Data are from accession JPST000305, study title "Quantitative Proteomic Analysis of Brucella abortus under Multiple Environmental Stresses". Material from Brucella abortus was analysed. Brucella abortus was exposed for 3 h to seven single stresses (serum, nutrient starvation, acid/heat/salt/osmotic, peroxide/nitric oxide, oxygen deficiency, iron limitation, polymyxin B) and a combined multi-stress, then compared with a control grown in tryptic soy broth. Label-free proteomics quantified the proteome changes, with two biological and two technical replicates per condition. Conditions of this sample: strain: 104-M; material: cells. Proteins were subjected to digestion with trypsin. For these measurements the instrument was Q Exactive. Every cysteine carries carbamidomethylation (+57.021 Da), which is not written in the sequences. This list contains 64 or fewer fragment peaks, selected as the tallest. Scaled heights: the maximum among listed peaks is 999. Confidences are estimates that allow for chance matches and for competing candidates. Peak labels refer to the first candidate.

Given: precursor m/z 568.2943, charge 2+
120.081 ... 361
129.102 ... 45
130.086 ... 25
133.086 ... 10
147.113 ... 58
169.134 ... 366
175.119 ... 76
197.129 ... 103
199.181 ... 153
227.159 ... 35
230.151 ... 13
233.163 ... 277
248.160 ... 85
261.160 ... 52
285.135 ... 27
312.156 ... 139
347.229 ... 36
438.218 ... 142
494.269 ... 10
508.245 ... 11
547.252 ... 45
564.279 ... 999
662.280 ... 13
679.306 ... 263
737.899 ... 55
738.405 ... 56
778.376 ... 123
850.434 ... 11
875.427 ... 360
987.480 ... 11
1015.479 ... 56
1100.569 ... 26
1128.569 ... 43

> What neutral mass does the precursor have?
1134.574 Da. Working: subtract the proton mass 1.00728 from the m/z, then multiply by 2.

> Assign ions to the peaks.
imm(F) at 120.081, int(PV-CO) at 169.134, y1 at 175.119, int(PV) at 197.129, a2 at 233.163, b2 at 261.160, int(PVD) at 312.156, y7²⁺ at 438.218, y4-NH3 at 547.252, y4 at 564.279, y5-NH3 at 662.280, y5 at 679.306, y6 at 778.376, y7 at 875.427

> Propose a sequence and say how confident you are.
FLPVDPYER
Confidence: 99%
Runners-up: none in contention